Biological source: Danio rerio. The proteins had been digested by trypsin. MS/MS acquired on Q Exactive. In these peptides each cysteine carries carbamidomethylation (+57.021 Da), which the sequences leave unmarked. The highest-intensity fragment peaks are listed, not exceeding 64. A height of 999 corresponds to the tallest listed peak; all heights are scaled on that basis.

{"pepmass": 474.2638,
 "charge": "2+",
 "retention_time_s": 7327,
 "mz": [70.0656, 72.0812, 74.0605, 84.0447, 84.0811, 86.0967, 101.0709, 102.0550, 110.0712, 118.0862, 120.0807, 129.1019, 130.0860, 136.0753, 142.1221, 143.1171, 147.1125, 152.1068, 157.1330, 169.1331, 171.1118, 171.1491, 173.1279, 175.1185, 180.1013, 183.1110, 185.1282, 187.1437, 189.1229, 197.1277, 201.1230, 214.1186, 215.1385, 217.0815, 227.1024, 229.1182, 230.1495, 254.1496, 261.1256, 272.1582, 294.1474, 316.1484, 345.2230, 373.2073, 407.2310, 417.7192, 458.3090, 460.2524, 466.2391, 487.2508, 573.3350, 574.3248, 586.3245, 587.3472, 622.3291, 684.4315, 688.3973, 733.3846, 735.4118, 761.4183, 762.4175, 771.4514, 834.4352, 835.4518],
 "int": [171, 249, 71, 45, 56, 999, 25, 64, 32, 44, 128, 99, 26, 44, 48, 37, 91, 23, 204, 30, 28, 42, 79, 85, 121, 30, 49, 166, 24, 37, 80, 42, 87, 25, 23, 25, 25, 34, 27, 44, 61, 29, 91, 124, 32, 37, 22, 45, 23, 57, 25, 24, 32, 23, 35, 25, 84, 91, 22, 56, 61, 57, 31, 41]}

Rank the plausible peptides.
LTFVNPEK
Assignment confidence: 99%

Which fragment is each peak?
Imm-L/I at 86.0967, Imm-V at 72.0812, Imm-P at 70.0656, a2 at 187.1437, Imm-F at 120.0807, y3 at 373.2073, y1-H2O at 129.1019, y6 at 733.3846, y1 at 147.1125, b2 at 215.1385, Imm-T at 74.0605, Imm-E at 102.0550, y4 at 487.2508, Imm-K-NH3 at 84.0811, Imm-E-H2O at 84.0447, internal VN at 214.1186, y7 2+ at 417.7192, b2-H2O at 197.1277, y5 at 586.3245, y7 at 834.4352, y1-NH3 at 130.0860, internal PE at 227.1024

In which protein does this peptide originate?
Myomesin 2a (myom2a, E7EYE1), residues 943 to 950.

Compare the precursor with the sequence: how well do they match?
With a calculated m/z of 474.2635, the error comes to +0.7 ppm.

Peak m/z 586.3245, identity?
The ion y5 accounts for m/z 586.3245: the last 5 residues (VNPEK), charge 1+.

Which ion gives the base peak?
The ion Imm-L/I accounts for m/z 86.0967: the immonium ion of leucine or isoleucine.